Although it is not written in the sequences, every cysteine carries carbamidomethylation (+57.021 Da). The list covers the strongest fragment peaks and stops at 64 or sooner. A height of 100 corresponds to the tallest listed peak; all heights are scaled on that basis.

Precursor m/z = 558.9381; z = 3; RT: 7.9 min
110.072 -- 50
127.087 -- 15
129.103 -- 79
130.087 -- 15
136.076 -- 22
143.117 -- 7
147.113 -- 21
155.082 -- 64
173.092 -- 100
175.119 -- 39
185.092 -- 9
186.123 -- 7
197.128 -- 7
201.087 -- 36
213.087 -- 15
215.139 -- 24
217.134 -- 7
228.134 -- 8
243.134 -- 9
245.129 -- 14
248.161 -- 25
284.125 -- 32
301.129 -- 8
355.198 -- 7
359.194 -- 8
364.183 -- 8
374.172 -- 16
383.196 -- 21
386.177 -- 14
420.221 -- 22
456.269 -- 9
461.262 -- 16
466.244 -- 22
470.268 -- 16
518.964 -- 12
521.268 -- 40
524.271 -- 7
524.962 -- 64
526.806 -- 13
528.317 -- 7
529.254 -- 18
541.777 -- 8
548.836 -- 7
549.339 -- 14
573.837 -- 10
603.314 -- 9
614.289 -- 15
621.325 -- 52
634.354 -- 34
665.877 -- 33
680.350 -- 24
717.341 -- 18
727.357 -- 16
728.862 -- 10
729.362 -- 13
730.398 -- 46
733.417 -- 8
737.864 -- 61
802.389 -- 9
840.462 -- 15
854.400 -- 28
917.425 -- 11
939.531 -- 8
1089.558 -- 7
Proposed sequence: AEN[+0.9840]GGRPPHHPFETK
Estimated confidence: 0.99
Mods: deamidation on N3
Chemical formula: C73H107N23O23
Calculated mass: 1673.7910 Da
Explained intensity: 41%
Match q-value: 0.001
Protein match: Sclerostin (SOST, Q9BQB4)
Organism: Homo sapiens
Interpreted peaks: 147.11 = y1, 248.16 = y2, 524.27 = y4, 621.33 = y5, 1089.56 = y9, 680.35 = y12²⁺, 737.86 = y13²⁺, 802.39 = y14²⁺, 201.09 = b2, 917.43 = b9, 129.10 = y1-H2O, 130.09 = y1-NH3, 359.19 = y3-H2O, 603.31 = y5-H2O, 728.86 = y13-H2O²⁺, 173.09 = a2, 374.17 = internal PFE, 386.18 = internal N[+0.9840]GGR, 110.07 = imm(H), 729.36 = y13-H2O²⁺+i

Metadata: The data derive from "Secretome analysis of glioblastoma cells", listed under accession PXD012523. Source species: Homo sapiens. Experimental condition: strain: LN308 glioblastoma cell line; material: conditioned medium (secretome); medium: serum-free DMEM; extract: ethanol-precipitated proteins, tryptic digest. Proteolysis: trypsin. Note that the data were acquired on Q Exactive with HCD fragmentation.